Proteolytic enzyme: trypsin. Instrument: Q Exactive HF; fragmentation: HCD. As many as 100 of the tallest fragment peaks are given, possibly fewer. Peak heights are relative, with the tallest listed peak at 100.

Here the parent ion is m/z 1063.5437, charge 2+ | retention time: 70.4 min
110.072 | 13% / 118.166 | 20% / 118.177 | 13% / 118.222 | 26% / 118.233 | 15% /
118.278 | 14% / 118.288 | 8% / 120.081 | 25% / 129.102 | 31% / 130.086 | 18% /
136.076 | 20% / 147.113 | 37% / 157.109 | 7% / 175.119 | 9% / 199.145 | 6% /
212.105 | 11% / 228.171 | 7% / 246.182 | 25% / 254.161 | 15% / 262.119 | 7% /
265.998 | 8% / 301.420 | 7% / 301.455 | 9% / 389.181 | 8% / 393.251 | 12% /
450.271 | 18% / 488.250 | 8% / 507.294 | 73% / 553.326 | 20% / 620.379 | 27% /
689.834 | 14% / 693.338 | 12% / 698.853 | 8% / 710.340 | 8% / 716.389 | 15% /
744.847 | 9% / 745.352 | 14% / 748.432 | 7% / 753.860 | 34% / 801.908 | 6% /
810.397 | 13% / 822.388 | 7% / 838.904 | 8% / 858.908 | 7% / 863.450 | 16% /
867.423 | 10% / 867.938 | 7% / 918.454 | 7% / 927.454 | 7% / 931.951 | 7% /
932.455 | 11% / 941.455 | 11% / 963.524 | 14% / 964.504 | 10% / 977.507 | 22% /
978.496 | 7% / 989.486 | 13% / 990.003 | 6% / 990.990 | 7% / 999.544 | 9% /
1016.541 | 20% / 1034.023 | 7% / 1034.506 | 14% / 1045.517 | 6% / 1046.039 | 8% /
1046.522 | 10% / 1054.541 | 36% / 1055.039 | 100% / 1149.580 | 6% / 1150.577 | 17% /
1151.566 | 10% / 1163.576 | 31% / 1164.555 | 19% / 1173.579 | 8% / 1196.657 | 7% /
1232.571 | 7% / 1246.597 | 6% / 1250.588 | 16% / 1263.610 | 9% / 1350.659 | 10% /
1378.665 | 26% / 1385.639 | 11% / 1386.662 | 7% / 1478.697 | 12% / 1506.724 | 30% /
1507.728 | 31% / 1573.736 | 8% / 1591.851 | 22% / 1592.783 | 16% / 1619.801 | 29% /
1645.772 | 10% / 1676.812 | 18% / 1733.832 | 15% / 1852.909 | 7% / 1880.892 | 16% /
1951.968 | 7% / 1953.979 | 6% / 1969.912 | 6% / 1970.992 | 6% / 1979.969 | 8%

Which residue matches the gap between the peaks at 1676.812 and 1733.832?
It works out to 57.020, which fits glycine (G) (residue mass 57.021).

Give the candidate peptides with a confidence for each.
RPWIYFNGESQQIGGFVK
Conf.: very high, 99%

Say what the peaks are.
120.081 → F immonium
129.102 → y1-H2O
130.086 → y1-NH3
136.076 → Y immonium
147.113 → y1
228.171 → y2-H2O
246.182 → y2
254.161 → b2
262.119 → FN internal
393.251 → y3
450.271 → y4
507.294 → y5
553.326 → b4
620.379 → y6
689.834 → b11++
716.389 → b5
744.847 → b12-H2O++
745.352 → b12-NH3++
748.432 → y7
753.860 → b12++
810.397 → b13++
838.904 → b14++
858.908 → b15-NH3++
863.450 → b6
867.423 → b15++
931.951 → b16-H2O++
932.455 → b16-NH3++
963.524 → y9
977.507 → b7
1034.506 → b8
1054.541 → parent-H2O++
1055.039 → parent-NH3++
1149.580 → y11
1163.576 → b9
1232.571 → b10-H2O
1246.597 → y12-NH3
1250.588 → b10
1263.610 → y12
1350.659 → a11
1378.665 → b11
1506.724 → b12
1507.728 → b12 iso1
1573.736 → y14
1619.801 → b13
1676.812 → b14
1733.832 → b15
1852.909 → a16
1880.892 → b16
1951.968 → y17-H2O
1979.969 → b17

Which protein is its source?
Carboxypeptidase (ctsa, Q6PHJ3), residues 416 to 433.

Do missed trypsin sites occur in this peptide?
There are none.